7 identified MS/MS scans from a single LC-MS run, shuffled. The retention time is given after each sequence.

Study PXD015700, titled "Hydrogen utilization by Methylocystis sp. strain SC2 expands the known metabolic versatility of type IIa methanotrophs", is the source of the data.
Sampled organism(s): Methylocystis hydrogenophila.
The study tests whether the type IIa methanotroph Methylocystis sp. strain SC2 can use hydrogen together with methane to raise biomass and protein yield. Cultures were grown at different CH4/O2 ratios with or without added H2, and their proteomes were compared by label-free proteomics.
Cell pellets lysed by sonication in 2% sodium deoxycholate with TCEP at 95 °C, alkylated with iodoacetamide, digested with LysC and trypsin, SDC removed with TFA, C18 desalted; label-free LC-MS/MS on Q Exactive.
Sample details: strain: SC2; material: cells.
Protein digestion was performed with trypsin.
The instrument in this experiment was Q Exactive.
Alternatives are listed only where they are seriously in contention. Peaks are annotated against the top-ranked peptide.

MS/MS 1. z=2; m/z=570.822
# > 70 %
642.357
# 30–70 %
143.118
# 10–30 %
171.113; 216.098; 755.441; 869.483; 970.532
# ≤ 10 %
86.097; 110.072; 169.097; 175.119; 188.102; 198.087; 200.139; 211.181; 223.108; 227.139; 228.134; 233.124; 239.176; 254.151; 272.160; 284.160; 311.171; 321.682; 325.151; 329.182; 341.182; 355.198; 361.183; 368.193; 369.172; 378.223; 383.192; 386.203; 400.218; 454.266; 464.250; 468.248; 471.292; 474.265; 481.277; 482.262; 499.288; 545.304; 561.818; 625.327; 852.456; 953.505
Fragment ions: 642.357 [y6], 143.118 [a2], 216.098 [int. TN], 970.532 [y9], 171.113 [b2], 869.483 [y8], 755.441 [y7], 329.182 [int. TNL], 499.288 [b5], 321.682 [y6^2], 175.119 [y1], 545.304 [y5], 386.203 [b4], 368.193 [b4-H2O], 272.160 [b3], 86.097 [immonium L/I], 953.505 [y9-NH3], 361.183 [y3], 471.292 [a5], 625.327 [y6-NH3], 198.087 [int. TN-H2O], 228.134 [int. NL], 482.262 [b5-NH3], 254.151 [b3-H2O], 474.265 [y4], 369.172 [b4-NH3], 188.102 [int. TN-CO], 481.277 [b5-H2O], 200.139 [int. NL-CO], 378.223 [y7^2], 468.248 [int. PALGE], 561.818 [precursor-H2O^2], 169.097 [int. PA], 852.456 [y8-NH3], 311.171 [int. TNL-H2O]
Putative IDs:
* AVTNLPALGER - 0.99
Recorded at 55.2 min

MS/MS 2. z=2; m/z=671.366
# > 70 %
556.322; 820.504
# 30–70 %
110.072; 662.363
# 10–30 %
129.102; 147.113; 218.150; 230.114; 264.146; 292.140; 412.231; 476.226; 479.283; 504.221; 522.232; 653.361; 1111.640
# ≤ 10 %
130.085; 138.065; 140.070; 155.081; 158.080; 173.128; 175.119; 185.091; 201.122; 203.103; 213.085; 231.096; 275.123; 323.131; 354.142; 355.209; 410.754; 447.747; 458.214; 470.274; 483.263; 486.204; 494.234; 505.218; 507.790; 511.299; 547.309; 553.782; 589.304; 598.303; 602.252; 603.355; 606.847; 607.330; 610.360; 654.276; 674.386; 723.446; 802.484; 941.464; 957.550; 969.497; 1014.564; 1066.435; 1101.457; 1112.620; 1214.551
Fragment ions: 820.504 [y8], 556.322 [y11^2], 110.072 [immonium H], 662.363 [precursor-H2O^2], 292.140 [int. PGH], 504.221 [b5-H2O], 129.102 [y1-H2O], 1111.640 [y11], 479.283 [y9^2], 218.150 [y2], 147.113 [y1], 412.231 [y4], 522.232 [b5], 203.103 [a2], 511.299 [y5], 606.847 [y12^2], 355.209 [y3], 494.234 [a5], 213.085 [b2-H2O], 553.782 [b11-H2O^2], 598.303 [b12^2], 610.360 [y6], 231.096 [b2], 130.085 [y1-NH3], 969.497 [b10-H2O], 201.122 [y2-NH3], 957.550 [y9], 507.790 [y10^2], 723.446 [y7], 155.081 [int. PG], 589.304 [b12-H2O^2], 410.754 [y8^2]
Putative IDs:
* ETPGHPIVVGHAK - 0.99
Recorded at 19.8 min

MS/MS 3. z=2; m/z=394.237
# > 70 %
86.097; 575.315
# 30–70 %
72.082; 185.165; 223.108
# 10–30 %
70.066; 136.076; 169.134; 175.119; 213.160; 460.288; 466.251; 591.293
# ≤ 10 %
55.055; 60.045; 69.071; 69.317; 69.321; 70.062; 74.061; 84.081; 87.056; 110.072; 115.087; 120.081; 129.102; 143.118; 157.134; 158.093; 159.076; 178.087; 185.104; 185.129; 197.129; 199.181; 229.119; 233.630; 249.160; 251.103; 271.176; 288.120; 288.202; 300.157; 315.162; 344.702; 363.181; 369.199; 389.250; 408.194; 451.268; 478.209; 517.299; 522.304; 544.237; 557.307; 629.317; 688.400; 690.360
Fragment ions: 86.097 [immonium L/I], 575.315 [y5], 185.165 [a2], 72.082 [immonium V], 460.288 [y4], 175.119 [y1], 213.160 [b2], 688.400 [y6], 300.157 [int. IDA], 288.202 [y2], 389.250 [y3], 271.176 [y2-NH3], 557.307 [y5-H2O], 74.061 [immonium T], 288.120 [int. DAT], 158.093 [y1-NH3], 229.119 [int. ID], 344.702 [y6^2]
Putative IDs:
* VIDATLR - 0.99
Recorded at 33.6 min

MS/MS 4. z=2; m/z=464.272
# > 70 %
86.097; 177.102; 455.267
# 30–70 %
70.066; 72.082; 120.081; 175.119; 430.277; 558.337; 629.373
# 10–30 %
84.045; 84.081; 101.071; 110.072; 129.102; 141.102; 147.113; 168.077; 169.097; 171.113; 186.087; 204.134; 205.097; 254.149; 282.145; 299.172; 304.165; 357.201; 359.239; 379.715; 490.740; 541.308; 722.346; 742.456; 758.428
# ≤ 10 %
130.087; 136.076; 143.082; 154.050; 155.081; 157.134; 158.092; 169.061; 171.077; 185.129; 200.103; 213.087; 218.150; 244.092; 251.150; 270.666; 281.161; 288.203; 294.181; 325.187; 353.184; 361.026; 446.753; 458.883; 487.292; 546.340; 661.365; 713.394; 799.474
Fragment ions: 455.267 [precursor-H2O^2], 86.097 [immonium L/I], 430.277 [y4], 629.373 [y6], 558.337 [y5], 175.119 [y1], 101.071 [a1], 84.045 [immonium Q-NH3], 282.145 [b3-NH3], 186.087 [b2], 168.077 [b2-H2O], 742.456 [y7], 359.239 [y3], 299.172 [b3], 171.113 [int. GL], 541.308 [y5-NH3], 200.103 [int. AQ], 799.474 [y8], 288.203 [y2], 353.184 [b4-NH3], 143.082 [int. AA], 158.092 [a2], 169.061 [b2-NH3], 157.134 [int. LA-CO], 185.129 [int. LA], 281.161 [b3-H2O]
Putative IDs:
* QGLAQAALR - 0.99
Recorded at 36.5 min

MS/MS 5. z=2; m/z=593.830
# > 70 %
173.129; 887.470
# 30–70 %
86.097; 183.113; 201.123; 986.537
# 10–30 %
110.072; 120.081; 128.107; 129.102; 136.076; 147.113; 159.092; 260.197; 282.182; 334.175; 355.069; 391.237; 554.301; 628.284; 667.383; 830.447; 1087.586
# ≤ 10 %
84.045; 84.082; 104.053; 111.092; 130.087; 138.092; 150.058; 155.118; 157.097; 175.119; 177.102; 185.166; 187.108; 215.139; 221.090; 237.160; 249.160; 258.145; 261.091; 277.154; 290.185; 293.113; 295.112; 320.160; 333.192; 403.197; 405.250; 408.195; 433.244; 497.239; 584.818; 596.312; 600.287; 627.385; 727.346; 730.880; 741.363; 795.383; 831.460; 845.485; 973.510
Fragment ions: 173.129 [a2], 887.470 [y7], 201.123 [b2], 986.537 [y8], 86.097 [immonium L/I], 183.113 [b2-H2O], 554.301 [y4], 136.076 [immonium Y], 147.113 [y1], 1087.586 [y9], 391.237 [y3], 667.383 [y5], 129.102 [y1-H2O], 830.447 [y6], 260.197 [y2], 282.182 [b3-H2O], 334.175 [int. GYI], 157.097 [int. VG], 497.239 [int. GYIY], 320.160 [int. VGY], 130.087 [y1-NH3], 408.195 [int. IYM], 277.154 [int. YI], 84.082 [immonium K-NH3], 258.145 [int. TVG], 295.112 [int. YM], 104.053 [immonium M], 221.090 [int. GY], 249.160 [int. YI-CO], 433.244 [int. VGYI]
Putative IDs:
* VTVGYIYMLK - 0.99
Recorded at 81.5 min

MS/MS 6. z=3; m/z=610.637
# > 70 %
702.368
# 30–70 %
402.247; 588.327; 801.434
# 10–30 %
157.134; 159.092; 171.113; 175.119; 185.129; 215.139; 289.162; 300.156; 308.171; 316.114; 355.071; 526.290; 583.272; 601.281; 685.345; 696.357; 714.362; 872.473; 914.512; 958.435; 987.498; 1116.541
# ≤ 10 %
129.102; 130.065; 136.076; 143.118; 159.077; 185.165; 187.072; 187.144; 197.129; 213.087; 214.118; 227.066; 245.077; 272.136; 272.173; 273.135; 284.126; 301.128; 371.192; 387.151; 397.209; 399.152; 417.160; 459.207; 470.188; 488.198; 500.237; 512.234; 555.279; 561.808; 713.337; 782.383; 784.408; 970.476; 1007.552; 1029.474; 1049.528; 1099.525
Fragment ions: 702.368 [y5], 801.434 [y6], 588.327 [y4], 402.247 [y3], 583.272 [b6-H2O], 159.092 [immonium W], 987.498 [y8], 175.119 [y1], 1116.541 [y9], 601.281 [b6], 289.162 [y2], 958.435 [b9], 685.345 [y5-NH3], 696.357 [b7-H2O], 157.134 [a2], 872.473 [y7], 300.156 [b3], 316.114 [int. DAE], 714.362 [b7], 185.129 [b2], 215.139 [int. TI], 171.113 [int. AV], 245.077 [int. ED], 143.118 [int. AV-CO], 187.072 [int. AD], 500.237 [b5], 273.135 [int. NW-CO], 159.077 [int. AD-CO], 227.066 [int. ED-H2O], 1099.525 [y9-NH3], 970.476 [y8-NH3], 387.151 [int. ADAE], 272.136 [y2-NH3], 187.144 [int. TI-CO], 459.207 [int. TIED], 1029.474 [b10], 417.160 [int. DAET], 371.192 [b4], 784.408 [y6-NH3], 197.129 [int. TI-H2O], 214.118 [int. VN], 301.128 [int. NW]
Putative IDs:
* IADAETIEDAVNWLNR - 0.99
Recorded at 100.5 min

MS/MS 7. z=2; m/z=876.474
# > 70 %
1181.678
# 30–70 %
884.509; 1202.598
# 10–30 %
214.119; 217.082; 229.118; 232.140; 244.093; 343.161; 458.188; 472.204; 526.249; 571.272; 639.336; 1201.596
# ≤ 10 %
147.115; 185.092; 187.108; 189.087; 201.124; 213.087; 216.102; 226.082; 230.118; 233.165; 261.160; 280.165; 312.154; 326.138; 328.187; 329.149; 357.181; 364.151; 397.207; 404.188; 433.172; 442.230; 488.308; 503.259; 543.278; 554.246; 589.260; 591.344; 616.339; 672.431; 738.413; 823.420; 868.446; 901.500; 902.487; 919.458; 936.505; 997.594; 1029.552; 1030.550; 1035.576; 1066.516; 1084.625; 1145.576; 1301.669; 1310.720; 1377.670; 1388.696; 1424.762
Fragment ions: 1181.678 [y11], 884.509 [y8], 229.118 [b2], 244.093 [int. NE], 571.272 [b5], 526.249 [int. PDAIE], 458.188 [int. DVNE], 639.336 [int. PDAIEI], 343.161 [int. VNE], 214.119 [int. VN], 328.187 [b3], 591.344 [y11^2], 442.230 [b4], 397.207 [int. IPDA], 1084.625 [y10], 1424.762 [y13], 672.431 [y6], 1310.720 [y12], 488.308 [y4], 226.082 [int. NE-H2O], 543.278 [a5], 997.594 [y9], 213.087 [int. PD], 554.246 [b5-NH3], 868.446 [b8], 201.124 [a2], 185.092 [int. PS], 147.115 [y1]
Putative IDs:
* IDVNEPSIPDAIEIVK - 0.99
Recorded at 90.0 min